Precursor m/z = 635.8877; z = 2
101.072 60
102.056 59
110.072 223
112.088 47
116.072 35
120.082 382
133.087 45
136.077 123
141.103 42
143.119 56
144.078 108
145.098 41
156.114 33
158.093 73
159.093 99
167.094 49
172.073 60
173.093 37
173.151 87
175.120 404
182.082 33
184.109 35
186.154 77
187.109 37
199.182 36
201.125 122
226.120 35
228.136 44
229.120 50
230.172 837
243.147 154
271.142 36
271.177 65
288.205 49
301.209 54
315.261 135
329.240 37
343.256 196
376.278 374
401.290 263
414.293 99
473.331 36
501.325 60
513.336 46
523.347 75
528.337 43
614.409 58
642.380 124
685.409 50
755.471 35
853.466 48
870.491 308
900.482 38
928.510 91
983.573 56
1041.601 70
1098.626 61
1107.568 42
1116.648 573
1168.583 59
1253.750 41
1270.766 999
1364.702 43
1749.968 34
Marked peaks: 175.120 (y1+), 288.205 (y2+), 401.290 (y3+), 343.256 (b1+), 414.293 (b2+), 528.337 (b3+), 642.380 (b4+), 755.471 (b5+), 870.491 (b6+), 983.573 (b7+), 158.093 (y1-NH3+), 271.177 (y2-NH3+), 853.466 (b6-NH3+), 315.261 (a1+), 1270.766 (precursor+), 112.088 (immonium R-NH3), 230.172 (cleaved tag)
Match: [TMT6plex]-LANNLDIIR (99%)
Mods: a TMT 6/10/11-plex tag on the N-terminus; Calculated mass: 1269.7608 Da; Precursor error: +0.1 ppm; Share of listed intensity explained: 48%; Source protein: Alanine racemase (alr, Q0K9V9); Residues: 14-22; Organism: Cupriavidus necator; Measured neutral mass: 1269.761 Da

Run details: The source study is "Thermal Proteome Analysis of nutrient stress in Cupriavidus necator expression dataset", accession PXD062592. In terms of species, the sample is from Cupriavidus necator H16. Recorded for this sample: strain: H16; material: cells. Enzymatic digestion was performed using trypsin. Spectra were acquired on Q Exactive. Peaks come from MaxQuant's processed lists, in which most multiply charged fragments are given as 1+.